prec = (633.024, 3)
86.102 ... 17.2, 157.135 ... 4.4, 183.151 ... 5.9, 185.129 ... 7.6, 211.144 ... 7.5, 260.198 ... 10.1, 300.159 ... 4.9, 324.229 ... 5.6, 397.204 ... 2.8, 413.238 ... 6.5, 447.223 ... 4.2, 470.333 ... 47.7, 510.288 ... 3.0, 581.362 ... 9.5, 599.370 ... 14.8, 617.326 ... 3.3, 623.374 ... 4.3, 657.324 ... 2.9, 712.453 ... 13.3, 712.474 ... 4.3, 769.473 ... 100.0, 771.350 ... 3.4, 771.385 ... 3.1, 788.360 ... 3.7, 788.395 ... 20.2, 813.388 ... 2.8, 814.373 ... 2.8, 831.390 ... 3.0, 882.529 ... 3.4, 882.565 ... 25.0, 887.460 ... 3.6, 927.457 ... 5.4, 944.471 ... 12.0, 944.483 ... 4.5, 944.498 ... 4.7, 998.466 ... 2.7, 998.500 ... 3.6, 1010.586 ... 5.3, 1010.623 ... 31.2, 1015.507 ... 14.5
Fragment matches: y2 260.198; y4 470.333; y5 599.370; y6 712.453; y7 769.473; y8 882.565; y10 1010.623; b2 185.129; b4 413.238; b6 617.326; b8 788.395; b9 887.460; b10 944.483; b11 1015.507; y5-H2O 581.362; b10-NH3 927.457; b11-NH3 998.500; a2 157.135; internal PI-CO 183.151; internal PI 211.144; internal PIL 324.229; internal GLEP 397.204; internal ALDF 447.223
Peptide call: IALDFGNGVGALGLEPILK [secure]
Bonds covered: 12 of 18
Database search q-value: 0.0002

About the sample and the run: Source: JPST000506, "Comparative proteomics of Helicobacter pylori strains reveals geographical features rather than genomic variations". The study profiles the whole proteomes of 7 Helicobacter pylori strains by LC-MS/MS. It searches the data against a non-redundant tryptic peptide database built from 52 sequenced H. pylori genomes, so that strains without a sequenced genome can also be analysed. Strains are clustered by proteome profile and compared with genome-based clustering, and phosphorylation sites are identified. Experimental condition: organism: Helicobacter pylori. The digesting enzyme was trypsin.